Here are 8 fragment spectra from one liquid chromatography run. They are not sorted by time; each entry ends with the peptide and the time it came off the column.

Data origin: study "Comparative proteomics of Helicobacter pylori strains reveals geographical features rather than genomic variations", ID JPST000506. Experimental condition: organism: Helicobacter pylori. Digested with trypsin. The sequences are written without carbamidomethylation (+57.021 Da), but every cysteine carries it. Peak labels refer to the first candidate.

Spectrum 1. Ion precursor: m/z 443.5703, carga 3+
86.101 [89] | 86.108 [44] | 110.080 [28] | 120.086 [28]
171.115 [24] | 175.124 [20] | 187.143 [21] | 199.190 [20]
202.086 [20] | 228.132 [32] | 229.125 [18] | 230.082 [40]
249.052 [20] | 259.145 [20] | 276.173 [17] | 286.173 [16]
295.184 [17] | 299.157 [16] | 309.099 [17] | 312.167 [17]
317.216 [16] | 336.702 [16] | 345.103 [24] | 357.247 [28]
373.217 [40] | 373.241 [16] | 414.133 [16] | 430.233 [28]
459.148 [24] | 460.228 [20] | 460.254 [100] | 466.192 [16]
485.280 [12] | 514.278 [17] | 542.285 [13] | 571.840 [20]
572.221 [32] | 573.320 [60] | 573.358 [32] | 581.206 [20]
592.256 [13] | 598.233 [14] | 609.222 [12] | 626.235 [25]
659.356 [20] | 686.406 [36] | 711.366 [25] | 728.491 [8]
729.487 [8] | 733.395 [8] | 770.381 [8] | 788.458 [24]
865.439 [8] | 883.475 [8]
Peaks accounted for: 175.124 (y1), 276.173 (y2), 373.217 (y3), 460.254 (y4), 573.320 (y5), 686.406 (y6), 230.082 (b2), 345.103 (b3), 459.148 (b4), 572.221 (b5), 259.145 (y2-NH3), 626.235 (b6-NH3), 202.086 (a2)
Proposed peptide: DNDNLALISPTR - confident, 99%
RT (min): 27.2

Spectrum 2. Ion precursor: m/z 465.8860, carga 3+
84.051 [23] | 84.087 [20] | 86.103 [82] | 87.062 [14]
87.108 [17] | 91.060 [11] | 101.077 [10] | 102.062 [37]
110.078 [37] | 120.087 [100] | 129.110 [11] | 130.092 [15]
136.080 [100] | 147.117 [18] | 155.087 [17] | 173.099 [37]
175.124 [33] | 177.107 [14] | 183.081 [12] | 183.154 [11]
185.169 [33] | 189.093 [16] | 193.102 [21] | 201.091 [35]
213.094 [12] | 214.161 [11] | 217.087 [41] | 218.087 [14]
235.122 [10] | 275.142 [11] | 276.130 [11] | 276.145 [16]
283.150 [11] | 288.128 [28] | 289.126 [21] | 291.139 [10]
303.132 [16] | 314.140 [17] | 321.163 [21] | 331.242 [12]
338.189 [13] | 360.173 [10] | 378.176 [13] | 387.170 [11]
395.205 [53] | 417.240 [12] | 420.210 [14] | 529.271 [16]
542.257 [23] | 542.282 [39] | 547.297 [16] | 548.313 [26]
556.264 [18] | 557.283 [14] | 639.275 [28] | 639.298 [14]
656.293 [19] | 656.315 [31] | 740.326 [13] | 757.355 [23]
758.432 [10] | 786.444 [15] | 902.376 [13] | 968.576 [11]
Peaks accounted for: 175.124 (y1), 338.189 (y2), 395.205 (y3), 542.282 (y4), 656.315 (y5), 757.355 (y6), 201.091 (b2), 639.275 (b6), 740.326 (b7), 321.163 (y2-NH3), 378.176 (y3-NH3), 639.298 (y5-NH3), 183.081 (b2-H2O), 173.099 (a2)
Proposed peptide: AEAGFYTNFGYR - confident, 99%
RT (min): 66.5

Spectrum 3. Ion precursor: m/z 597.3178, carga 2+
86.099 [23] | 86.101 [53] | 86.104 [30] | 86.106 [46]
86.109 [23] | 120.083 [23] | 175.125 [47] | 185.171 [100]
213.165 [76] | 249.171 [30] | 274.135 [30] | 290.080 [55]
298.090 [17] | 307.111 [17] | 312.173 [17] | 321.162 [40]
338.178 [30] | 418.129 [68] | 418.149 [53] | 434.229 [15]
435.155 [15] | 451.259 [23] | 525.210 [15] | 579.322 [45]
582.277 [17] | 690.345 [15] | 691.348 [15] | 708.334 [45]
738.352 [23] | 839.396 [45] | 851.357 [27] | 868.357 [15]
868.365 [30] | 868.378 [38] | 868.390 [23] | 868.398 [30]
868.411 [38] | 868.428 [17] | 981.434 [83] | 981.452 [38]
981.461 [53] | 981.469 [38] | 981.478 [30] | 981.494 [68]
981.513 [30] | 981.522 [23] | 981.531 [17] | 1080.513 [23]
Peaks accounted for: 175.125 (y1), 338.178 (y2), 451.259 (y3), 579.322 (y4), 868.398 (y6), 981.478 (y7), 1080.513 (y8), 213.165 (b2), 321.162 (y2-NH3), 434.229 (y3-NH3), 690.345 (y5-H2O), 691.348 (y5-NH3), 851.357 (y6-NH3), 185.171 (a2), 86.099 (imm L/I)
Proposed peptide: IVLCEQIYR - confident, 99%
RT (min): 25.4

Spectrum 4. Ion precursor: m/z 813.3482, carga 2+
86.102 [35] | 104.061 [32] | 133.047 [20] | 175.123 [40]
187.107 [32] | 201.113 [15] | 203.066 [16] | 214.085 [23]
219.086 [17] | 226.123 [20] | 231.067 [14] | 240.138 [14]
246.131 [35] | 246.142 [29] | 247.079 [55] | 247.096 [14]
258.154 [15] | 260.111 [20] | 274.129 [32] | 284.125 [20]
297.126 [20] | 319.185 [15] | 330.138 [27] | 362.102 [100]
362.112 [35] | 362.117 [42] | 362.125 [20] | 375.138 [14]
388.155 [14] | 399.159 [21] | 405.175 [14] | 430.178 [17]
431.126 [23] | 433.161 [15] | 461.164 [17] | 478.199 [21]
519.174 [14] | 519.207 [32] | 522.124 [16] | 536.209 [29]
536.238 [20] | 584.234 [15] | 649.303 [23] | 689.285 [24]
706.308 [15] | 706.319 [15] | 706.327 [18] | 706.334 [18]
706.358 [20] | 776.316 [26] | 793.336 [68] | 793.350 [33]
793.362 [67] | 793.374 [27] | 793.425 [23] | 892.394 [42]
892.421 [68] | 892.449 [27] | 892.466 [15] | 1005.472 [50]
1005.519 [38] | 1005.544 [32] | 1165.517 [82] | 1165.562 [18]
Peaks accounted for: 175.123 (y1), 319.185 (y3), 536.238 (y5), 649.303 (y6), 706.327 (y7), 793.362 (y8), 892.421 (y9), 1005.519 (y10), 1165.562 (y11), 247.079 (b2), 362.102 (b3), 461.164 (b4), 519.207 (y5-NH3), 689.285 (y7-NH3), 776.316 (y8-NH3), 219.086 (a2), 362.112 (int(GCSG)), 375.138 (int(DVC))
Proposed peptide: MDDVCLVSGIGCSGR - confident, 99%
RT (min): 53.6

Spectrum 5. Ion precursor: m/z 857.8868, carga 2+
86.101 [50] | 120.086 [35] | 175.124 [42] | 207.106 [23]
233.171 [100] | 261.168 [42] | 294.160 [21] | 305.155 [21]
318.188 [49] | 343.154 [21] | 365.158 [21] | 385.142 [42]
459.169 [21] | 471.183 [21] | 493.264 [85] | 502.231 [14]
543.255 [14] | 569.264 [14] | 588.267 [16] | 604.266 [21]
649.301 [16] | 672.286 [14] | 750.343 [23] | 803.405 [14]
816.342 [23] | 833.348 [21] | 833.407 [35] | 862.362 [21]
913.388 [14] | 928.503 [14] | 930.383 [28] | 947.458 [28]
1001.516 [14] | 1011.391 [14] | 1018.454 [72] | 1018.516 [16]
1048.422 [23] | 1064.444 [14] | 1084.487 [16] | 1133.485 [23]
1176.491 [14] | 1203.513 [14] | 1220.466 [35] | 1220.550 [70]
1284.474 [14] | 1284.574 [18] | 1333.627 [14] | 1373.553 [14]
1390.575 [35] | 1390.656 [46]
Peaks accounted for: 175.124 (y1), 493.264 (y4), 750.343 (y6), 1284.574 (y11), 261.168 (b2), 318.188 (b3), 305.155 (y2-NH3), 833.407 (y7-CH4SO), 1064.444 (y9-H2O), 1220.550 (y11-CH4SO), 1390.656 (y13-CH4SO), 947.458 (b9-H2O), 233.171 (a2), 86.101 (imm L/I), 120.086 (imm F)
Proposed peptide: FIGISDANM(+15.99)QEGNFR - confident, 99%
RT (min): 42.0

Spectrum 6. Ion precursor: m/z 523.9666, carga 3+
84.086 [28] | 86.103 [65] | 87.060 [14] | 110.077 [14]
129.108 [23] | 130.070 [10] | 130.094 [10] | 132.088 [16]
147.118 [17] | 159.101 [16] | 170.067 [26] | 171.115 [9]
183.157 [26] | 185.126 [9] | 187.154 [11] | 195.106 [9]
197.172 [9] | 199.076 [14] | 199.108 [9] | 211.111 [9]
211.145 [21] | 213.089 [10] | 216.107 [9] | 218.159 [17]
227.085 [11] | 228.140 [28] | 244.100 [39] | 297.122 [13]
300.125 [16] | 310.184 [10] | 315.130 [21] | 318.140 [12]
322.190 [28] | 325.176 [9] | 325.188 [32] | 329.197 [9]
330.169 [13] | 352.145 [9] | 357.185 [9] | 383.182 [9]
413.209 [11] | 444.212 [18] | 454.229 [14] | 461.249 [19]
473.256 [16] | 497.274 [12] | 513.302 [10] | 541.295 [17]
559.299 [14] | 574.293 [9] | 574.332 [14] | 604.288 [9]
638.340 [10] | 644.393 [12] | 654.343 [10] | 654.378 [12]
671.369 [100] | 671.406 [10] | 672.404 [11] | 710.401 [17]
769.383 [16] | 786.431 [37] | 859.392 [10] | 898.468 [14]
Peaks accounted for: 147.118 (y1), 218.159 (y2), 461.249 (y4), 574.332 (y5), 671.369 (y6), 898.468 (y8), 559.299 (b5), 672.404 (b6), 786.431 (b7), 329.197 (y3-H2O), 330.169 (y3-NH3), 444.212 (y4-NH3), 654.343 (y6-NH3), 497.274 (y9-H2O++), 541.295 (b5-H2O), 654.378 (b6-H2O), 769.383 (b7-NH3), 644.393 (a6), 297.122 (int(NEA-H2O)), 315.130 (int(NEA)), 325.188 (int(NIP)), 357.185 (int(LNE)), 454.229 (int(PLNE))
Proposed peptide: KLSETLNIPLNEAK - confident, 99%
RT (min): 31.6

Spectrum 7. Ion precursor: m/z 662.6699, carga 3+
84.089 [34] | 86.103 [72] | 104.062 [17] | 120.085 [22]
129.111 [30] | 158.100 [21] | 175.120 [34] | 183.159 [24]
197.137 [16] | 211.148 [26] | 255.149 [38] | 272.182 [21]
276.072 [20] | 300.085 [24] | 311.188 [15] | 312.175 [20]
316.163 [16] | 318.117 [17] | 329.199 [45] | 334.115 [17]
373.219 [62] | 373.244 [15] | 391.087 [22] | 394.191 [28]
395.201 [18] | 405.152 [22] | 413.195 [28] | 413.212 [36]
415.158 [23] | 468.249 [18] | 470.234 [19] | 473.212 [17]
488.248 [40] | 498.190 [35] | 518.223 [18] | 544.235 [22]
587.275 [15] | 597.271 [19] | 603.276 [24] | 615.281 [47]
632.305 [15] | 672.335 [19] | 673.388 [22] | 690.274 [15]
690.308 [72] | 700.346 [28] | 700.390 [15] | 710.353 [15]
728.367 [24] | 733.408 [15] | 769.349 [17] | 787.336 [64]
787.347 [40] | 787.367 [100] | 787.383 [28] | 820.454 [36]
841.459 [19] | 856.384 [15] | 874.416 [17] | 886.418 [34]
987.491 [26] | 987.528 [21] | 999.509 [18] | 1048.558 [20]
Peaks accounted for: 175.120 (y1), 272.182 (y2), 373.219 (y3), 488.248 (y4), 603.276 (y5), 690.308 (y6), 787.367 (y7), 394.191 (y7++), 886.418 (y8), 999.509 (y9), 672.335 (b6), 874.416 (b8), 987.491 (b9), 255.149 (y2-NH3), 470.234 (y4-H2O), 769.349 (y7-H2O), 856.384 (b8-H2O), 329.199 (a3), 318.117 (int(DMA)), 405.152 (int(SDMA)), 615.281 (int(PLSDMA)), 129.111 (imm R)
Proposed peptide: MKPLSDMALIVPSDDTPR - confident, 99%
RT (min): 108.1

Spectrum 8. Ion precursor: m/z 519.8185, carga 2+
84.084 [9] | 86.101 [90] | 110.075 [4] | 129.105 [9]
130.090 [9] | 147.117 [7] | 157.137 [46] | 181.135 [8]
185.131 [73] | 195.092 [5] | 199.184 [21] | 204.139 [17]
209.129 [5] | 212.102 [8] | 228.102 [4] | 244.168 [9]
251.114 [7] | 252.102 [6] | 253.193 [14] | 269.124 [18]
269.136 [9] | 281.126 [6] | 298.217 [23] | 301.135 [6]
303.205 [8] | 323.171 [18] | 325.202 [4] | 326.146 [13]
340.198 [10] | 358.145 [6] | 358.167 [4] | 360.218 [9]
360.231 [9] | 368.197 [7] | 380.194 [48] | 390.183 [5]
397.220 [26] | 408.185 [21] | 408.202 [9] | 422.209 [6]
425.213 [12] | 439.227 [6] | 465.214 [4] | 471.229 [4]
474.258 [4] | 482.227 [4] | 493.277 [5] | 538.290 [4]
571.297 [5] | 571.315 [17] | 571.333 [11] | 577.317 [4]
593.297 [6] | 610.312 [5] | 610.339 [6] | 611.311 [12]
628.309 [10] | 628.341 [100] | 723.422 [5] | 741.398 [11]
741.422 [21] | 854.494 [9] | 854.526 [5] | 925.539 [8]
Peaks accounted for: 147.117 (y1), 204.139 (y2), 303.205 (y3), 360.218 (y4), 474.258 (y5), 571.315 (y6), 628.341 (y7), 741.422 (y8), 854.494 (y9), 925.539 (y10), 185.131 (b2), 298.217 (b3), 130.090 (y1-NH3), 611.311 (y7-NH3), 157.137 (a2), 212.102 (int(PN)), 269.124 (int(GPN)), 326.146 (int(GPNG)), 368.197 (int(PNGV)), 425.213 (int(PNGVG))
Proposed peptide: IALIGPNGVGK - confident, 99%
RT (min): 10.2